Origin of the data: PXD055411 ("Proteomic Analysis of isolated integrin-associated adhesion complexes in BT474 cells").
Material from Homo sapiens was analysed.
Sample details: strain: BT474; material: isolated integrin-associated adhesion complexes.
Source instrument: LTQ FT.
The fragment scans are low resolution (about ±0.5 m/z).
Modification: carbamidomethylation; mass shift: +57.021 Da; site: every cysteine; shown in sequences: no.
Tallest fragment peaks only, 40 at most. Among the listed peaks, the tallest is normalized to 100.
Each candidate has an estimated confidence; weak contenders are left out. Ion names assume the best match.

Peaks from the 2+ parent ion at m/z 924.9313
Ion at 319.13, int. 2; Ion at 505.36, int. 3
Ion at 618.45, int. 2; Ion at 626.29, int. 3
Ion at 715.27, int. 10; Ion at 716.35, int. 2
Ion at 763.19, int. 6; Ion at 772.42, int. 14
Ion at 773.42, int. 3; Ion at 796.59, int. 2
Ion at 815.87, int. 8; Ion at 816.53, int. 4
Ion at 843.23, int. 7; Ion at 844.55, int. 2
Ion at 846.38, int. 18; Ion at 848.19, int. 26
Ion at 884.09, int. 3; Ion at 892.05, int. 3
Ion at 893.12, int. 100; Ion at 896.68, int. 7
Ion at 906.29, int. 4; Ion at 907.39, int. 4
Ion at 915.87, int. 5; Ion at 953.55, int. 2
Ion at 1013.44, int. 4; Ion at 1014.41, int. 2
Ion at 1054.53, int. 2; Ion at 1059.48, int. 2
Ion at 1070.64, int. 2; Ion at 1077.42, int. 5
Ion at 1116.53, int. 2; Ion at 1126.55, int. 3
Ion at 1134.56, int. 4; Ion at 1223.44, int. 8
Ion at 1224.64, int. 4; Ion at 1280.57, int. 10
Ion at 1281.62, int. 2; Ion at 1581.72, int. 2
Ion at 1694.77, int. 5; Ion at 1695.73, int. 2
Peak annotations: no ion series assigned
Top hit: no reliable match
Precursor neutral mass: 1847.848 Da